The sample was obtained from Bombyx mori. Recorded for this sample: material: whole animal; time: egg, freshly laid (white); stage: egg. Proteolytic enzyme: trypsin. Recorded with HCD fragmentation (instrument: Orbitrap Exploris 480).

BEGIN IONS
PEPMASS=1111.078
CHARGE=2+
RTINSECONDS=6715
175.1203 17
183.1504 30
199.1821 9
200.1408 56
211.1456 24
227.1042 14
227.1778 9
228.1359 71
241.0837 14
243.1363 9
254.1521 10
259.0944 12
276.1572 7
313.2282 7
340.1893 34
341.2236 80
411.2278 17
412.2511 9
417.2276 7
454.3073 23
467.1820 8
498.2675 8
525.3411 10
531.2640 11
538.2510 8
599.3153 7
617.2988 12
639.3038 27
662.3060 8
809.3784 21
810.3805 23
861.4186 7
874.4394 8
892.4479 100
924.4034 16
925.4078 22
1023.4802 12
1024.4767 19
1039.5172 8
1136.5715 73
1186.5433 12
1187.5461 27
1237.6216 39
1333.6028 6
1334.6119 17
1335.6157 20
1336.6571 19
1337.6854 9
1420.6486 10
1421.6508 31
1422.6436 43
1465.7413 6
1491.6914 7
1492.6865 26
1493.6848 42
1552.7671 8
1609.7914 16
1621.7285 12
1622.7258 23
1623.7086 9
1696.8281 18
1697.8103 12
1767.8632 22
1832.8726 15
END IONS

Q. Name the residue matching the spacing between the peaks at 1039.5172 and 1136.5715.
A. The gap comes to 97.0543. The residue that fits is proline (P), residue mass 97.0528.

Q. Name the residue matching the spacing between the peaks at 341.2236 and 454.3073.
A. Measured gap 113.0837 versus residue mass 113.0841: a match to leucine or isoleucine (L/I).

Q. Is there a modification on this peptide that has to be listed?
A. No reportable modification.

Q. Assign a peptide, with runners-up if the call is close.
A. NILIASGSEVTPFPGVTFDEK
Probability correct: 99%

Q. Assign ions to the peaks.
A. internal IL-CO at 199.1821, a2 at 200.1408, internal IL at 227.1778, b2 at 228.1359, internal PGV at 254.1521, y2 at 276.1572, a3 at 313.2282, b3 at 341.2236, b4 at 454.3073, b5 at 525.3411, y4 at 538.2510, internal PGVTFD at 617.2988, y5 at 639.3038, y8-H2O at 874.4394, y8 at 892.4479, y9 at 1039.5172, y10 at 1136.5715, y11 at 1237.6216, y13 at 1465.7413, y14 at 1552.7671, y15 at 1609.7914, y16 at 1696.8281, y17 at 1767.8632

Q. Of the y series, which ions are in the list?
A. y2, y4, y5, y8, y9, y10, y11, y13, y14, y15, y16 and y17.

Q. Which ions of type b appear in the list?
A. b2, b3, b4 and b5.